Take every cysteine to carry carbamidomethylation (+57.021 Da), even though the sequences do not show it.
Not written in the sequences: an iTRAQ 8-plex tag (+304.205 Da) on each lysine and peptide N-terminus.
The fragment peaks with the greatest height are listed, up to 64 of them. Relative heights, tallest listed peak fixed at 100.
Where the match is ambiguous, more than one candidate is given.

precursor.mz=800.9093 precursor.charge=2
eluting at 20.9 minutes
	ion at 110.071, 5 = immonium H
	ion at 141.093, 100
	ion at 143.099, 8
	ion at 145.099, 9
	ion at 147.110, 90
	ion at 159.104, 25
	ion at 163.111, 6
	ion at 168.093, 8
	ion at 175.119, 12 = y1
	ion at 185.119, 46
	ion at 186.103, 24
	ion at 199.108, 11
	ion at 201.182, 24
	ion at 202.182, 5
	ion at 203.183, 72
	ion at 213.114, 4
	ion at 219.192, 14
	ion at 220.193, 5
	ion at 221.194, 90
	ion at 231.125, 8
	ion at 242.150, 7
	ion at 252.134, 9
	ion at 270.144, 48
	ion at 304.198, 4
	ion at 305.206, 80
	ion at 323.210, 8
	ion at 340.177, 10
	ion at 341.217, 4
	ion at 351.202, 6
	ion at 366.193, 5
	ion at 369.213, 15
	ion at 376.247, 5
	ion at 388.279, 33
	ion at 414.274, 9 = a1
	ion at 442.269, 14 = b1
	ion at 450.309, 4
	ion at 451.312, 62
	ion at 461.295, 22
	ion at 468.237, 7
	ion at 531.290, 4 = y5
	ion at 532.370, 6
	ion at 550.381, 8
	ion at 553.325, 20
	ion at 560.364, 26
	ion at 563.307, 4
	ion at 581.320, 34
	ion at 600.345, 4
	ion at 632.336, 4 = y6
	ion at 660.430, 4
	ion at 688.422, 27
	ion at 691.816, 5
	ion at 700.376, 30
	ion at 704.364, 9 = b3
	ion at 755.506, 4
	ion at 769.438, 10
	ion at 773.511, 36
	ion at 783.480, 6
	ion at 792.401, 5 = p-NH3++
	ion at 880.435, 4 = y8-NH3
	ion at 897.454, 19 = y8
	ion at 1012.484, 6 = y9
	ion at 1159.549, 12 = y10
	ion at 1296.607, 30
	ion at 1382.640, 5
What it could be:
- HFDQHTGLGER	90%
Modifications: only the fixed ones
Elemental formula: C62[13C]7H105N22[15N]O21
Precursor mass error: -1.3 ppm
Intensity explained: 8%
Backbone bonds with an ion: 6 of 10
Neutral mass: 1599.804 Da
Order not shown by the fragments: Q4-H5, G7-E10

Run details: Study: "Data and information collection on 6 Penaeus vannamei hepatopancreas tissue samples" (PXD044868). The material is from Penaeus vannamei. Sample conditions: material: hepatopancreas; treatment: white spot syndrome virus infection; time: 12 h post infection. The protein sample was treated with trypsin for digestion. Instrument | Q Exactive HF.